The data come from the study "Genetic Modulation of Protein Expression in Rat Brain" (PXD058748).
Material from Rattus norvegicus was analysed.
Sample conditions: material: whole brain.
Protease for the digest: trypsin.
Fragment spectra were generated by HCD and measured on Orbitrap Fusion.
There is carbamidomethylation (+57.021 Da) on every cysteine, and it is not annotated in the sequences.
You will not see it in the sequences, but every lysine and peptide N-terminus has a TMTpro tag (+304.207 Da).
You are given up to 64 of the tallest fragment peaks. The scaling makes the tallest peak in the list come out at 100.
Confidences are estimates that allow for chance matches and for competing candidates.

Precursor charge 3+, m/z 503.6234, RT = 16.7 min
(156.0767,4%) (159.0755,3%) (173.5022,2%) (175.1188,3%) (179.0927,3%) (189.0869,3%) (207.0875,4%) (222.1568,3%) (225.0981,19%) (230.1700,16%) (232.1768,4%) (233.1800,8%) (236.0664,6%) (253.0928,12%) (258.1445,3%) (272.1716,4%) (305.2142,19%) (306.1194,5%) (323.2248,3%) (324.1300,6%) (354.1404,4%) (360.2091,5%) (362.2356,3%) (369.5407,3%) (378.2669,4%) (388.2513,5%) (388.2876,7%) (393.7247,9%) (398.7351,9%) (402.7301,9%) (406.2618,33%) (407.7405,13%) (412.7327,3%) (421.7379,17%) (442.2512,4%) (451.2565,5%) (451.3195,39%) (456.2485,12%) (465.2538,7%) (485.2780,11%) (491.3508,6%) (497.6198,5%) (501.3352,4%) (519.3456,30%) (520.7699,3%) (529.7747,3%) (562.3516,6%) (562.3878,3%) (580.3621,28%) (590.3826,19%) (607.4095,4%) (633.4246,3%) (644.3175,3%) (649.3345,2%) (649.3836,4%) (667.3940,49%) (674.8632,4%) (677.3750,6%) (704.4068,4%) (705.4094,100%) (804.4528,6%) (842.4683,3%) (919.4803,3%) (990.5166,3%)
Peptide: TIADHSEK
ID confidence: 0.99
Formula: C53[13C]14H111N13[15N]4O21; Explained intensity: 75%; Observed mass: 1507.848 Da; Order not fixed by the main ion series: none
Fragment assignments:
mz,ion
451.3195,y1
580.3621,y2
667.3940,y3
804.4528,y4
402.7301,y4++
919.4803,y5
990.5166,y6
406.2618,b1
519.3456,b2
590.3826,b3
705.4094,b4
842.4683,b5
421.7379,b5++
465.2538,b6++
529.7747,b7++
562.3516,y2-H2O
649.3836,y3-H2O
393.7247,y4-H2O++
501.3352,b2-H2O
412.7327,b5-H2O++
456.2485,b6-H2O++
520.7699,b7-H2O++
378.2669,a1
491.3508,a2
562.3878,a3
497.6198,precursor-H2O+++
207.0875,int. HS-H2O
225.0981,int. HS
253.0928,int. DH
324.1300,int. ADH
354.1404,int. HSE
305.2142,cleaved tag